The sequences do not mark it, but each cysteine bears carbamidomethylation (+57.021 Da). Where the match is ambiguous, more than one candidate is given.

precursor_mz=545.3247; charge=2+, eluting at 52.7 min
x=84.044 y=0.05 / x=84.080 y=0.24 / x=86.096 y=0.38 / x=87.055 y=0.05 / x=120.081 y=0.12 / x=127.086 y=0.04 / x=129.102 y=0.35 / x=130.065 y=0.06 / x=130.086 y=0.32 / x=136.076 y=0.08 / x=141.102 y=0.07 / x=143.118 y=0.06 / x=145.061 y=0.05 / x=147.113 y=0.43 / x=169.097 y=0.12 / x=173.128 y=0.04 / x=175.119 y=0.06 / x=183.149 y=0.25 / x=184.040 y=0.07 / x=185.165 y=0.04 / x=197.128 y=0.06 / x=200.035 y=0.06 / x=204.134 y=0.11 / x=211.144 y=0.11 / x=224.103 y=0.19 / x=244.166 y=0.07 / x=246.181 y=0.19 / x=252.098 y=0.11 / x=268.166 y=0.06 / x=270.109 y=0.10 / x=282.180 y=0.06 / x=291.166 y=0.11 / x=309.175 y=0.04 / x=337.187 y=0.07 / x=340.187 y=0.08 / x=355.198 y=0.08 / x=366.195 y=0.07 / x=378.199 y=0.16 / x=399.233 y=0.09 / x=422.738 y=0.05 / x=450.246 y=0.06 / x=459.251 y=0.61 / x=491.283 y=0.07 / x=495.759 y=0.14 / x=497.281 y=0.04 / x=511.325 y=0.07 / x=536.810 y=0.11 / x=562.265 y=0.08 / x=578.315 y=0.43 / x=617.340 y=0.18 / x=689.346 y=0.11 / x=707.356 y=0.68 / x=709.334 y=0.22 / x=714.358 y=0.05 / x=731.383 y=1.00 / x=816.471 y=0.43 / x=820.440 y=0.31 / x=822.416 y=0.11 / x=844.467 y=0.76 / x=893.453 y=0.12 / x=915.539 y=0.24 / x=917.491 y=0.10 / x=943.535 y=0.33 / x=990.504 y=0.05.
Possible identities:
1) RIEFANLVK | confident, 99%
Modifications: none
Theoretical neutral mass: 1088.6342 Da
Precursor mass error: +0.6 ppm
Bond coverage: 5 of 8
Source protein: 4-hydroxy-tetrahydrodipicolinate synthase (KIW84_033796, A0A9D4Y2C1)
Protein positions: 330-338
Peak identities:
* 731.383 = b6
* 844.467 = b7
* 816.471 = a7
* 147.113 = y1
* 86.096 = imm L/I
* 129.102 = y1-H2O
* 943.535 = b8
* 130.086 = y1-NH3
* 84.080 = imm K-NH3
* 915.539 = a8
* 246.181 = y2
* 617.340 = b5
* 120.081 = imm F
* 536.810 = precursor-NH3²⁺
* 399.233 = b3
* 366.195 = b6²⁺
* 87.055 = imm N
* 714.358 = b6-NH3
* 422.738 = b7²⁺
* 84.044 = imm E-H2O
* 309.175 = b5²⁺
Likely interfering peptide: VPAIFASCPK, charge 2, m/z 545.29; its peaks: b2 197.128, y2 244.166, b3 268.166, y5 562.265, y6 709.334, y7 822.416, y8 893.453, y9 990.504

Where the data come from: The sample is from Lathyrus oleraceus. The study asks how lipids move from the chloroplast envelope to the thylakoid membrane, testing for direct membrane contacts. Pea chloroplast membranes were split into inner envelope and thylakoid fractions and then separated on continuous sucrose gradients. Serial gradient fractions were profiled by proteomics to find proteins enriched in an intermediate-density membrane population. Conditions of this sample: material: chloroplast membrane fraction; extract: sucrose gradient membrane fraction, in-gel tryptic digest. The digest was prepared with trypsin. The data come from Orbitrap Eclipse.